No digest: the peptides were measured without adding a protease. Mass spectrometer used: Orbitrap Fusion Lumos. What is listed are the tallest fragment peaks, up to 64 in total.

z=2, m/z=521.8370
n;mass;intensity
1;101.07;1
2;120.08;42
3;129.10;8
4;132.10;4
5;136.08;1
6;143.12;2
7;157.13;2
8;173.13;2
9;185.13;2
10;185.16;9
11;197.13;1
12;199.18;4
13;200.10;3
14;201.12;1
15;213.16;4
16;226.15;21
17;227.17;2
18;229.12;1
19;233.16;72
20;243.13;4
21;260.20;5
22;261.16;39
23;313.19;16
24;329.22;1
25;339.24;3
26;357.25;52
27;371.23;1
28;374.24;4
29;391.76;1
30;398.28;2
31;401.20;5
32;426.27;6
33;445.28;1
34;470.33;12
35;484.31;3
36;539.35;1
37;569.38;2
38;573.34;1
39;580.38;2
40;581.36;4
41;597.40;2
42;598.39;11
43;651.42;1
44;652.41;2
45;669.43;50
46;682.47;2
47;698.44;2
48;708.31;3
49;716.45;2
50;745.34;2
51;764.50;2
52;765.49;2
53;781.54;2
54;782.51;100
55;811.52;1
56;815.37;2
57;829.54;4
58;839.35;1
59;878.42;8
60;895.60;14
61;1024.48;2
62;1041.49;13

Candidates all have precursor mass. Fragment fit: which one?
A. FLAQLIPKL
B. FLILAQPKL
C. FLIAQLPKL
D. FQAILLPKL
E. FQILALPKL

C
Match counts for b and y ions: 9 for A, 9 for B, 13 for C, 6 for D and 6 for E.

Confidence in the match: 99%
Fragment matches:
  782.51 y7
  233.16 a2
  357.25 y3
  669.43 y6
  120.08 F immonium
  261.16 b2
  226.15 int. PK
  313.19 int. IAQ
  895.60 y8
  470.33 y4
  598.39 y5
  426.27 int. LIAQ
  260.20 y2
  581.36 y5-NH3
  132.10 y1
  199.18 int. LI-CO
  374.24 b3
  339.24 y3-H2O
  200.10 int. AQ
  157.13 int. IA-CO
  185.13 int. IA
  227.17 int. LI
  765.49 y7-NH3
  573.34 b5
  101.07 Q immonium
  445.28 b4
  391.76 y7^2